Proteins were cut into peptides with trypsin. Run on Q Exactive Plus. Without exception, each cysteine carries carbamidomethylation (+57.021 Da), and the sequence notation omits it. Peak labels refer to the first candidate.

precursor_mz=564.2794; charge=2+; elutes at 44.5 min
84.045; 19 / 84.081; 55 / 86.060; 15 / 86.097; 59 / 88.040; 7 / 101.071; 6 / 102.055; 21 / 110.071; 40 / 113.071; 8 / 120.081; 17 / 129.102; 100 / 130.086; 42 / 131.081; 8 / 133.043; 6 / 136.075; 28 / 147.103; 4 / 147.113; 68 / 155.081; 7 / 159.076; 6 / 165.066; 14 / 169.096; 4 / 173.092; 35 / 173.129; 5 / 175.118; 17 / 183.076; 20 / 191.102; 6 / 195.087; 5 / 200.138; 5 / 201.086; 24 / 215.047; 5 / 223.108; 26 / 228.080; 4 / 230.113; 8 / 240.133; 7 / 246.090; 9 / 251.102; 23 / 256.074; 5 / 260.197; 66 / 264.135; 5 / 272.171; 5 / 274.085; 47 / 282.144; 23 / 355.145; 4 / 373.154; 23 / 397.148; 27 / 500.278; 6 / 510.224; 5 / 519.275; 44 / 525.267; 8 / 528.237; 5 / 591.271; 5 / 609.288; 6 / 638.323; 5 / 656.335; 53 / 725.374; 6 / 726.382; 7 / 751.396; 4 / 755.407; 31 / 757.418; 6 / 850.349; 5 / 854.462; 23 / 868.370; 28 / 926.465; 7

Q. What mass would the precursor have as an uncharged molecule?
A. 1126.544 Da [(m/z − 1.00728) × 2].

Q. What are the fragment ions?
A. 147.113 y1+ +K, 260.197 y2+ +L, 519.275 y5+ +GSD, 656.335 y6+ +H, 755.407 y7+ +V, 854.462 y8+ +V, 274.085 b2+ +[Acetyl]-AC, 373.154 b3+ +V, 609.288 b5+ +VH, 868.370 b8+ +GSD, 129.102 y1-H2O+, 130.086 y1-NH3+, 638.323 y6-H2O+, 256.074 b2-H2O+, 355.145 b3-H2O+, 591.271 b5-H2O+, 850.349 b8-H2O+, 86.060 a1+, 246.090 a2+, 195.087 internal-HG, 397.148 internal-HGSD, 84.081 imm(K-NH3), 86.097 imm(L/I), 88.040 imm(D), 110.071 imm(H), 133.043 imm(C(cam))

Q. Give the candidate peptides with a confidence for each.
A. [Acetyl]-ACVVHGSDLK
Match confidence: fairly confident, 90%